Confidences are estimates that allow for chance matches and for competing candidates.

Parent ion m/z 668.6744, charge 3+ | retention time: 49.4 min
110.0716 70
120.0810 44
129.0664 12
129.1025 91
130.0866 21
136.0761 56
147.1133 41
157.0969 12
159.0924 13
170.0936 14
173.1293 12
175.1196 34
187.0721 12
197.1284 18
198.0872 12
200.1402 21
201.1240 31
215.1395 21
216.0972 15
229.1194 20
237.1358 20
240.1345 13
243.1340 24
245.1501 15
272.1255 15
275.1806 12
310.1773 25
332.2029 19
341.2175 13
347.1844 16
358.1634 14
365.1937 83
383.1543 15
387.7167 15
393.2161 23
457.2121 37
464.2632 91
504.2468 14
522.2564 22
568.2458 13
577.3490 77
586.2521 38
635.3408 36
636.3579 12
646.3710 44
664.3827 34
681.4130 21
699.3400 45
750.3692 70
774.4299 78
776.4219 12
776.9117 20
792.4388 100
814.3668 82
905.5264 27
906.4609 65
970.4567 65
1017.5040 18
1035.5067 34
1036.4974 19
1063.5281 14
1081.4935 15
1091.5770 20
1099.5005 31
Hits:
1. NLHVLSQIEGVDLEM[Oxidation]YK (confidence 99%)
Modifications: oxidation on M15
Error: -1.0 ppm
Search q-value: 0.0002
Order taken from the database: N1-H3
Peak annotations: y_1+ 147.1133 | y_2+ 310.1773 | y_3+ 457.2121 | y_4+ 586.2521 | y_5+ 699.3400 | y_6+ 814.3668 | y_8+ 970.4567 | y_9+ 1099.5005 | b_3+ 365.1937 | b_4+ 464.2632 | b_5+ 577.3490 | b_6+ 664.3827 | b_7+ 792.4388 | b_8+ 905.5264 | b_10+ 1091.5770 | y_1-H2O+ 129.1025 | y_1-NH3+ 130.0866 | y_3-CH4SO+ 393.2161 | y_4-CH4SO+ 522.2564 | y_4-H2O+ 568.2458 | y_5-CH4SO+ 635.3408 | y_6-CH4SO+ 750.3692 | y_8-CH4SO+ 906.4609 | y_9-CH4SO+ 1035.5067 | y_9-H2O+ 1081.4935 | b_3-H2O+ 347.1844 | b_6-H2O+ 646.3710 | b_7-H2O+ 774.4299 | b_7-H2O++ 387.7167 | a_2+ 200.1402 | internal-GV 157.0969 | internal-LS-CO 173.1293 | internal-EG 187.0721 | internal-SQ-H2O 198.0872 | internal-LS 201.1240 | internal-IE-CO 215.1395 | internal-SQ 216.0972 | internal-DL 229.1194 | internal-HV 237.1358 | internal-IE 243.1340 | internal-GVD 272.1255 | internal-DLE 358.1634 | H immonium 110.0716 | Y immonium 136.0761

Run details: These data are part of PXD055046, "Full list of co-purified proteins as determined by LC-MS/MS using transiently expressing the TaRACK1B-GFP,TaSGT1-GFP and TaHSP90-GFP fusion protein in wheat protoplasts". The sample under study is from Triticum aestivum. GFP-tagged wheat proteins TaRACK1B, TaSGT1 and TaHSP90 were transiently expressed in wheat protoplasts and immunoprecipitated to identify their co-purifying interacting proteins by LC-MS/MS. Each run holds the pull-down of one bait protein. Experimental condition: material: protoplasts; genotype: transient expression of TaSGT1-GFP; treatment: bait TaSGT1-GFP; time: 16 h after transfection; extract: immunoprecipitation eluate. Protease for the digest: trypsin. Ions fragmented via HCD.